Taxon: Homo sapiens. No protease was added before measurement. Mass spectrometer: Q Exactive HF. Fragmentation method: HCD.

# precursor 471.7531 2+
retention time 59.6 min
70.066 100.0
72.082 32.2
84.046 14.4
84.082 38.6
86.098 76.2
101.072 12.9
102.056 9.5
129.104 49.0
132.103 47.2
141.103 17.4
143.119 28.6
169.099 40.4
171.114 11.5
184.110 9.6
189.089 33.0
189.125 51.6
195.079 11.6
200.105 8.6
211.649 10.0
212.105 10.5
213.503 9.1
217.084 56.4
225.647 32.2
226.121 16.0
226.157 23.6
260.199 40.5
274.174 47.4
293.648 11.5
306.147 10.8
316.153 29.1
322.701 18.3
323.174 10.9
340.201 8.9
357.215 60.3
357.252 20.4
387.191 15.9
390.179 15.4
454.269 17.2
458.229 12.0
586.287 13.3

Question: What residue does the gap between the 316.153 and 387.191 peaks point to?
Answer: Measured gap 71.038 versus residue mass 71.037: a match to alanine (A).

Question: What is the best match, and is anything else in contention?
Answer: SEVAAQPAGL
Chance of being right: 99%

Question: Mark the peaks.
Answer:
70.07: immonium P
72.08: immonium V
84.05: immonium E-H2O
86.10: immonium L/I
101.07: immonium Q
102.06: immonium E
132.10: y1
141.10: int PA-CO
169.10: int PA
171.11: y2-H2O
189.09: a2
189.13: y2
200.11: int AQ
217.08: b2
226.12: int QP
316.15: b3
357.22: y4
387.19: b4
458.23: b5
586.29: b6

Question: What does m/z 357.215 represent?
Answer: m/z 357.215, ion y4, the last 4 residues (PAGL), charge 1+.